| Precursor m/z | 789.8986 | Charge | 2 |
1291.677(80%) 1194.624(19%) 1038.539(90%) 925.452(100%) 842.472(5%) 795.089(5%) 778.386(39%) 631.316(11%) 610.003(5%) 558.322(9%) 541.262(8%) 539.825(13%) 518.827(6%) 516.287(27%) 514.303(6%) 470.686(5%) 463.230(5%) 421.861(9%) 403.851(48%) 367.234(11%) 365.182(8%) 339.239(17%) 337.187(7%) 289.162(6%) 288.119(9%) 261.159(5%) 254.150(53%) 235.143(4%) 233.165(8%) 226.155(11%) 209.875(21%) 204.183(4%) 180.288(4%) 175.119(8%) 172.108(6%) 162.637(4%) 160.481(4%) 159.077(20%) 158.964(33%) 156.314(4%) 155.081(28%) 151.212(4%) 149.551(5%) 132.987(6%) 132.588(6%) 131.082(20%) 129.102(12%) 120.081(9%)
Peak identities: y7 at 925.452, y8 at 1038.539, y11 at 1291.677, internal PGV at 254.150, y6 at 778.386, internal PG at 155.081, y4 at 516.287, a2 at 131.082, b2 at 159.077, y10 at 1194.624, internal PGVI at 367.234, y5 at 631.316, F immonium at 120.081, b3 at 288.119, b6 at 541.262, internal IF-CO at 233.165, y1 at 175.119, internal PGVIF at 514.303, y2 at 289.162, internal IF at 261.159, y7++ at 463.230
Interpretation: SAEPGVIFFDNINR (confidence 99%)
Molecular formula: C71H107N19O22 | Monoisotopic mass: 1577.7838 Da | Intensity explained: 68% | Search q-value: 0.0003 | Source protein: Vitamin B12-dependent ribonucleotide reductase (nrdZ, A0A060HI75) | Protein positions: 503-516 | Organism: Nitrososphaera viennensis | Order not fixed by the main ion series: S1-A2, G5-V6, N11-I12

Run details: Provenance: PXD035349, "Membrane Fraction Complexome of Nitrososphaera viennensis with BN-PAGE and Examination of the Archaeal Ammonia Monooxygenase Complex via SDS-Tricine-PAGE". Organism: Nitrososphaera viennensis EN76. Sample conditions: strain: EN76; material: membrane fraction; medium: freshwater medium with ammonium chloride and pyruvate; setting: continuous bioreactor culture; extract: n-dodecyl-beta-D-maltoside solubilised membrane proteins, gel bands. Digest: trypsin. Acquired on Q Exactive HF. Note that fragments of known charge are reported as if singly charged.